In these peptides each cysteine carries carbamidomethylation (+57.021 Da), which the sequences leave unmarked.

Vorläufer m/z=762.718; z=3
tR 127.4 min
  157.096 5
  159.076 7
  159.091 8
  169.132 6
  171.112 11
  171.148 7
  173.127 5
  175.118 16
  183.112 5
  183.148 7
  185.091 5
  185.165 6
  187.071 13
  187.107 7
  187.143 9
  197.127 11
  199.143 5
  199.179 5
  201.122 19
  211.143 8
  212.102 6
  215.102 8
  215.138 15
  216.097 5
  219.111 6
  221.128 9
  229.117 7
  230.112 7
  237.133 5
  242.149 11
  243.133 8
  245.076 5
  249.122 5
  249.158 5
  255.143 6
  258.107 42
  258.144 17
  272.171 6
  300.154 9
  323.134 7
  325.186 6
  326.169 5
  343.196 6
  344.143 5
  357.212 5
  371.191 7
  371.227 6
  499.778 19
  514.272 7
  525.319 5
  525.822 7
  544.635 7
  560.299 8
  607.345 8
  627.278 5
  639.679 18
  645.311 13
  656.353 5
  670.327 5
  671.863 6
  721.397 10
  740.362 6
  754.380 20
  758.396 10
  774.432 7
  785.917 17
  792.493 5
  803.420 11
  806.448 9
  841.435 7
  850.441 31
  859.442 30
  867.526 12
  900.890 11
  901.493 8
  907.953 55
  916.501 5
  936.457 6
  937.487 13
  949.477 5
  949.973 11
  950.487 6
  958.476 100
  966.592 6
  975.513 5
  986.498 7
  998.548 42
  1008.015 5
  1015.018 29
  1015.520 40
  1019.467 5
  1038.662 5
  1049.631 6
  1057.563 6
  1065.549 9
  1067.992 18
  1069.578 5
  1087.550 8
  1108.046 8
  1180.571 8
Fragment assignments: 175.12 y1 +R, 272.17 y2 +P, 514.27 y4 +QN, 645.31 y5 +M, 758.40 y6 +I, 859.44 y7 +T, 607.35 y10^2 +RVV, 671.86 y11^2 +E, 721.40 y12^2 +V, 785.92 y13^2 +E, 850.44 y14^2 +E, 907.95 y15^2 +D, 958.48 y16^2 +T, 1015.02 y17^2 +L, 1108.05 y19^2 +GE, 258.11 b3 +AGE, 371.19 b4 +L, 255.14 y2-NH3, 841.44 y7-H2O, 949.48 y16-H2O^2, 230.11 a3, 343.20 a4, 300.15 int(GEL), 949.97 y16-H2O^2+i, 1015.52 y17^2+i
Plausible peptides:
#1 AGELTDEEVERVVTIMQNPR | confident, 99%
Modifications: none
Formula: C95H160N28O35S
Backbone bonds with an ion: 15 of 19
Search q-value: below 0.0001
Species: Sparus aurata
Neutral mass: 2285.132 Da

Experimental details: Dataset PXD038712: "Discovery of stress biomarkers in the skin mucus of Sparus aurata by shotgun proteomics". The sample originates from Sparus aurata. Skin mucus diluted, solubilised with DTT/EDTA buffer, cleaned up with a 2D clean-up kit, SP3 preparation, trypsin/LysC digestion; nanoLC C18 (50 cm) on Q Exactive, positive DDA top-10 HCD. Conditions of this sample: material: skin mucus; treatment: hypoxia. For digestion, trypsin was used. The spectra were recorded on Q Exactive.